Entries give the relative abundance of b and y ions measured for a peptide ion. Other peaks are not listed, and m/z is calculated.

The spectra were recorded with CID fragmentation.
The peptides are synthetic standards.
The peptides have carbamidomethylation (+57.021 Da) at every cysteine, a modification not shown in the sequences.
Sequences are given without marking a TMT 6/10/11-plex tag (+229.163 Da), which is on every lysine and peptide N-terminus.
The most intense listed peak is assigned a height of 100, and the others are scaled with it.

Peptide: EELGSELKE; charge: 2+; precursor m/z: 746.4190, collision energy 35
(359.21,28) (b1)
(488.26,48) (b2)
(505.32,20) (y2)
(601.34,28) (b3)
(618.40,32) (y3)
(658.36,28) (b4)
(672.89,100) (b8^2+)
(834.48,16) (y5)
(874.44,36) (b6)
(891.50,48) (y6)
(987.52,16) (b7)
(1004.58,44) (y7)
(1133.63,24) (y8)

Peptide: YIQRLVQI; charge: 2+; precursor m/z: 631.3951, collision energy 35
(393.23,26) (b1)
(395.74,30) (b4^2+)
(452.28,17) (b5^2+)
(501.82,30) (b6^2+)
(506.32,26) (b2)
(565.85,100) (b7^2+)
(634.38,4) (b3)
(756.47,22) (y6)
(869.56,35) (y7)
(903.56,4) (b5)
(1002.63,17) (b6)

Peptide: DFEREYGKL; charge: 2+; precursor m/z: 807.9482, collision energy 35
(345.20,4) (b1)
(489.36,3) (y2)
(492.27,1) (b2)
(497.80,8) (y6^2+)
(546.38,4) (y3)
(562.32,2) (y7^2+)
(563.77,1) (b7^2+)
(621.31,8) (b3)
(635.85,100) (y8^2+)
(709.44,9) (y4)
(742.40,24) (b8^2+)
(777.41,15) (b4)
(838.49,6) (y5)
(906.45,5) (b5)
(994.59,6) (y6)
(1069.52,1) (b6)
(1270.70,3) (y8)

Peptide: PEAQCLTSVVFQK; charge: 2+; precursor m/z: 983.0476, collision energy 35
(376.28,36) (y1)
(456.27,41) (b2)
(504.33,27) (y2)
(519.31,100) (y7^2+)
(527.30,24) (b3)
(575.86,2) (y8^2+)
(651.40,72) (y3)
(655.36,38) (b4)
(719.90,1) (y10^2+)
(750.47,60) (y4)
(755.42,2) (y11^2+)
(815.39,36) (b5)
(819.94,4) (y12^2+)
(849.54,24) (y5)
(928.48,39) (b6)
(936.57,43) (y6)
(1029.52,28) (b7)
(1037.62,42) (y7)
(1116.56,23) (b8)
(1150.70,28) (y8)
(1215.62,27) (b9)
(1310.73,38) (y9)
(1314.69,55) (b10)
(1438.79,19) (y10)
(1461.76,18) (b11)
(1509.83,26) (y11)
(1589.82,15) (b12)
(1638.87,3) (y12)

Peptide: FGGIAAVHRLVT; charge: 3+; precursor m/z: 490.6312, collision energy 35
(219.13,2) (y2)
(313.19,33) (y5^2+)
(362.73,20) (y6^2+)
(398.25,8) (y7^2+)
(434.26,27) (b2)
(569.84,31) (b9^2+)
(604.37,55) (b4)
(625.38,100) (y5)
(626.38,90) (b10^2+)
(675.40,82) (b5)
(724.45,27) (y6)
(746.44,57) (b6)
(795.48,18) (y7)
(845.51,20) (b7)
(866.52,4) (y8)